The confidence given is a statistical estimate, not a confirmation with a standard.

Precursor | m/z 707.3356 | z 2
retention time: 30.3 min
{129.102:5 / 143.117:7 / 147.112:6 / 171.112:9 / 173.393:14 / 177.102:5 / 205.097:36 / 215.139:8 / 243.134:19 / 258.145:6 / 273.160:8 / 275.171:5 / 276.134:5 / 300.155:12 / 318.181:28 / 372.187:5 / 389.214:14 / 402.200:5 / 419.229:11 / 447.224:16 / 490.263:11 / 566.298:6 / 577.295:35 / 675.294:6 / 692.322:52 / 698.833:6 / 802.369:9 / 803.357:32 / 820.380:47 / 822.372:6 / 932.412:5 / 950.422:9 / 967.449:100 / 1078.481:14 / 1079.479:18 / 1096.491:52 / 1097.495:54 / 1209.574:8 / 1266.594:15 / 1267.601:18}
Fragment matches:
ion	m/z
y8	967.449
y9 isotope	1097.495
y9	1096.491
y6	692.322
y7	820.380
b2	205.097
y5	577.295
y7-NH3	803.357
b3	318.181
internal LE	243.134
y11 isotope	1267.601
y9-H2O isotope	1079.479
b4	447.224
y11	1266.594
y9-H2O	1078.481
y3	389.214
internal GLE	300.155
a4	419.229
y4	490.263
y8-NH3	950.422
internal GL	171.112
y7-H2O	802.369
internal LE-CO	215.139
y10	1209.574
internal GL-CO	143.117
y6-NH3	675.294
y1	147.112
y2-NH3	258.145
y1-H2O	129.102
a2	177.102
y2	275.171
internal FQ	276.134
y3-NH3	372.187
Top candidate: FGLEFQDSTNQK 0.99
Modifications: none
Formula: C62H92N16O22
Precursor error: -0.4 ppm
Share of listed intensity explained: 93%
Bond coverage: 11 of 11
Precursor neutral mass: 1412.657 Da
Stretches of unproven order: none

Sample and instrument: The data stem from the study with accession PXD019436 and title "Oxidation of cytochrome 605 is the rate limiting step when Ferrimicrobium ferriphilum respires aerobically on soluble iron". Organism(s): Ferrimicrobium acidiphilum DSM 19497. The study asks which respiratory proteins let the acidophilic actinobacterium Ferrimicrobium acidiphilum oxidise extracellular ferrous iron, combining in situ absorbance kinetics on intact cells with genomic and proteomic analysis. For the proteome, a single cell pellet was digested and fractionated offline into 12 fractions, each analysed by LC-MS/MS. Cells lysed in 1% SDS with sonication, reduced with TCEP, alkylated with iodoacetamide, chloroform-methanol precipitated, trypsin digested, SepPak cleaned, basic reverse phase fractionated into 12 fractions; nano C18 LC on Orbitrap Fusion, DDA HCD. Enzyme: trypsin. Tandem mass spectra were obtained on Orbitrap Fusion by means of HCD fragmentation.